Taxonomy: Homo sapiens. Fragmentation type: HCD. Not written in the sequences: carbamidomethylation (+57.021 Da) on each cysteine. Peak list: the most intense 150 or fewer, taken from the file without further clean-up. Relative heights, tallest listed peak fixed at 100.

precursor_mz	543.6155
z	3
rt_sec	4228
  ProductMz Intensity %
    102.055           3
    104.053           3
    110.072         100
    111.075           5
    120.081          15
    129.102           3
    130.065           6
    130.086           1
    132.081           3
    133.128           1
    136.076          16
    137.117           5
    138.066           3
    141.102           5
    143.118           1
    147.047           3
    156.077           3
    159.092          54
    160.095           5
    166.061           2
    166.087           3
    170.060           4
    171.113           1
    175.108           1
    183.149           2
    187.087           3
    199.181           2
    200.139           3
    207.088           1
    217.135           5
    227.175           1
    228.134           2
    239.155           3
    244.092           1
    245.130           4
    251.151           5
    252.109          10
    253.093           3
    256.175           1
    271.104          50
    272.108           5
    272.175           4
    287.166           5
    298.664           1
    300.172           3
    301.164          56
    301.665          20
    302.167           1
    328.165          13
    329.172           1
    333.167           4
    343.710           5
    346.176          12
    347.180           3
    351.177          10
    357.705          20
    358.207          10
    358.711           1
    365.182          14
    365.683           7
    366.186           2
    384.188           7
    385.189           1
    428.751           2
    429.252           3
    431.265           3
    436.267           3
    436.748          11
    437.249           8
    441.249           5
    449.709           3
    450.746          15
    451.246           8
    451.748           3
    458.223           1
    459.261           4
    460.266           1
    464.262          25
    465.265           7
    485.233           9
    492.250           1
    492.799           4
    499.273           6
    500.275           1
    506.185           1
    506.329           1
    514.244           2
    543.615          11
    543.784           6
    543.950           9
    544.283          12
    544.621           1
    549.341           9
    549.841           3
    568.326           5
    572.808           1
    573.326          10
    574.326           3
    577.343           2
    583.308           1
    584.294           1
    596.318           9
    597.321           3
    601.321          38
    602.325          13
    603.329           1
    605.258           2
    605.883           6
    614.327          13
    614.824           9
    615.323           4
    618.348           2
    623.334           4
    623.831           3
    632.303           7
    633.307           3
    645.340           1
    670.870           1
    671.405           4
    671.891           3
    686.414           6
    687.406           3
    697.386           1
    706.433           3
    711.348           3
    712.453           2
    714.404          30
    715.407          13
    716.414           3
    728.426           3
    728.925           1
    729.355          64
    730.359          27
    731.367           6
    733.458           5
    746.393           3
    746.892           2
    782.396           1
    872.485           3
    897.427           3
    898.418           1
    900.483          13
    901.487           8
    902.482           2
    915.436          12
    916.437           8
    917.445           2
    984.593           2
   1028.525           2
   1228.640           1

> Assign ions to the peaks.
110.072 → immonium H
111.075 → immonium H M+1
120.081 → immonium F
159.092 → immonium W
160.095 → immonium W M+1
217.135 → PF-CO internal
245.130 → PF internal
251.151 → LH internal
252.109 → b2
253.093 → y2-H2O
271.104 → y2
272.108 → y2 M+1
272.175 → LW-CO internal
300.172 → LW internal
301.164 → b5(2+)
301.665 → b5(2+) M+1
302.167 → b5(2+) M+2
328.165 → PFT-H2O internal
329.172 → PFT-H2O internal M+1
333.167 → b3-H2O
346.176 → PFT internal
347.180 → PFT internal M+1
351.177 → b3
357.705 → b6(2+)
358.207 → b6(2+) M+1
358.711 → b6(2+) M+2
365.182 → y6(2+)
365.683 → y6(2+) M+1
366.186 → y6(2+) M+2
384.188 → y3
385.189 → y3 M+1
436.267 → a4
450.746 → b7(2+)
451.246 → b7(2+) M+1
451.748 → b7(2+) M+2
458.223 → y7(2+)
459.261 → PFTI internal
460.266 → PFTI internal M+1
464.262 → b4
465.265 → b4 M+1
485.233 → y4
499.273 → b8(2+)
543.615 → prec(3+)
543.950 → prec(3+) M+1
544.283 → prec(3+) M+2
544.621 → prec(3+) M+3
572.808 → b9(2+)
573.326 → a5
574.326 → a5 M+1
583.308 → b5-H2O
584.294 → b5-NH3
596.318 → PFTIH internal
597.321 → PFTIH internal M+1
601.321 → b5
602.325 → b5 M+1
603.329 → b5 M+2
614.327 → b10-H2O(2+)
614.824 → b10-H2O(2+) M+1
615.323 → b10-H2O(2+) M+2
623.334 → b10(2+)
623.831 → b10(2+) M+1
632.303 → y5
633.307 → y5 M+1
670.870 → b11-H2O(2+)
686.414 → a6
711.348 → y6-H2O
714.404 → b6
715.407 → b6 M+1
716.414 → b6 M+2
729.355 → y6
730.359 → y6 M+1
731.367 → y6 M+2
746.393 → y12(2+)
746.892 → y12(2+) M+1
872.485 → a7
897.427 → y7-H2O
900.483 → b7
901.487 → b7 M+1
902.482 → b7 M+2
915.436 → y7
916.437 → y7 M+1
917.445 → y7 M+2
1028.525 → y8

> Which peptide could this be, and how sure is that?
HNVLHLWPFTIHD, 99%